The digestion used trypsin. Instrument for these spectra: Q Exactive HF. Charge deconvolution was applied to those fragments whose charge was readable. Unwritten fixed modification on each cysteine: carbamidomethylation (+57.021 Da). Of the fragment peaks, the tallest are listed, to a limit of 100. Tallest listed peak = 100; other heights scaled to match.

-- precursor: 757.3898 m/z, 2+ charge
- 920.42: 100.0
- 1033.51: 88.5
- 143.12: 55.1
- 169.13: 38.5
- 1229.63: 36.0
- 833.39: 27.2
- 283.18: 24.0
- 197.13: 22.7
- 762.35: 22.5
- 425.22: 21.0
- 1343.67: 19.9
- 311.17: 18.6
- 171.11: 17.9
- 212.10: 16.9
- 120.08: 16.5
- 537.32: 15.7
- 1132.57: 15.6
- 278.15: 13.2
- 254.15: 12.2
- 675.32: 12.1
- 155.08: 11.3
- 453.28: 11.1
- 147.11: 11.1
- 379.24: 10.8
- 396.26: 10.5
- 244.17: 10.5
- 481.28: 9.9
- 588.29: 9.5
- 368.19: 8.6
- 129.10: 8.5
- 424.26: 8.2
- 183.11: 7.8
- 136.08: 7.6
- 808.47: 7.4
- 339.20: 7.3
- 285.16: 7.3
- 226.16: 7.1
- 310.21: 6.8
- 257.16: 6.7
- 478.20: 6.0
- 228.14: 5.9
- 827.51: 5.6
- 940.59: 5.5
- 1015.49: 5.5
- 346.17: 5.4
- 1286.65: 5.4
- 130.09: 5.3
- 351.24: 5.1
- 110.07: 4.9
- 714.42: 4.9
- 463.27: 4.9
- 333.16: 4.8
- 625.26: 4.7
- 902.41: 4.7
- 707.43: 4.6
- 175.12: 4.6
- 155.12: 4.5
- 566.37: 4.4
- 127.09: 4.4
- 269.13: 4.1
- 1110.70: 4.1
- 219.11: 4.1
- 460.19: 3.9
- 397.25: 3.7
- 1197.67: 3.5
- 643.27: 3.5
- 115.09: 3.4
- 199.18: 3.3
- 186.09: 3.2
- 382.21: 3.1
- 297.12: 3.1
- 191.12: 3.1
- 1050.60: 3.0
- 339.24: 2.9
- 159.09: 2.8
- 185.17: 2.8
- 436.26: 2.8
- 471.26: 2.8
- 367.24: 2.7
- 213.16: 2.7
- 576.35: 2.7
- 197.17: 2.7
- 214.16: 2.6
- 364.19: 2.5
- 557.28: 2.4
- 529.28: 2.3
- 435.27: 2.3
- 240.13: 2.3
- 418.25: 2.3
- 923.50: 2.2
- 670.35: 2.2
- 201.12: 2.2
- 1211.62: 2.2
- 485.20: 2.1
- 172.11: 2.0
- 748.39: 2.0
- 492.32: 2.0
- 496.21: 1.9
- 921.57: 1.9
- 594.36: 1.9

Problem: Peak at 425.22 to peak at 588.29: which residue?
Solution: Gap 163.07: tyrosine (Y), residue mass 163.06.

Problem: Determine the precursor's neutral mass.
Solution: Computed: 1512.765 Da. Method: (m/z − 1.00728) × 2.

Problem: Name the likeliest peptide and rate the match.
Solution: GIGGPVLSASSYFMK (prob. 0.99)

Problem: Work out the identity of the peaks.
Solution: {"120.08": "F immonium", "127.09": "GP-CO internal", "129.10": "y1-H2O", "130.09": "y1-NH3", "136.08": "Y immonium", "143.12": "a2", "147.11": "y1", "155.08": "GP internal", "169.13": "PV-CO internal", "171.11": "b2", "183.11": "LS-H2O internal", "185.17": "VL-CO internal", "197.13": "PV internal", "201.12": "LS internal", "212.10": "GGP internal", "213.16": "VL internal", "228.14": "b3", "254.15": "GPV internal", "257.16": "a4", "278.15": "y2", "285.16": "b4", "310.21": "PVL internal", "311.17": "GGPV internal", "367.24": "GPVL internal", "382.21": "b5", "397.25": "PVLS internal", "425.22": "y3", "453.28": "a6", "463.27": "b6-H2O", "481.28": "b6", "485.20": "SSYF internal", "566.37": "a7", "576.35": "b7-H2O", "588.29": "y4", "594.36": "b7", "675.32": "y5", "762.35": "y6", "833.39": "y7", "902.41": "y8-H2O", "920.42": "y8", "1015.49": "y9-H2O", "1033.51": "y9", "1132.57": "y10", "1211.62": "y11-H2O", "1229.63": "y11", "1286.65": "y12", "1343.67": "y13"}

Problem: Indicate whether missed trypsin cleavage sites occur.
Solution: None.

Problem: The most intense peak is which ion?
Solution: Peak at m/z 920.42, assigned y8: the last 8 residues (SASSYFMK), charge 1+.

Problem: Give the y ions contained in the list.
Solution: y1, y2, y3, y4, y5, y6, y7, y8, y9, y10, y11, y12 and y13.

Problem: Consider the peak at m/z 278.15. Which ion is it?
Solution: Peak m/z 278.15 -> y2: the last 2 residues (MK), charge 1+.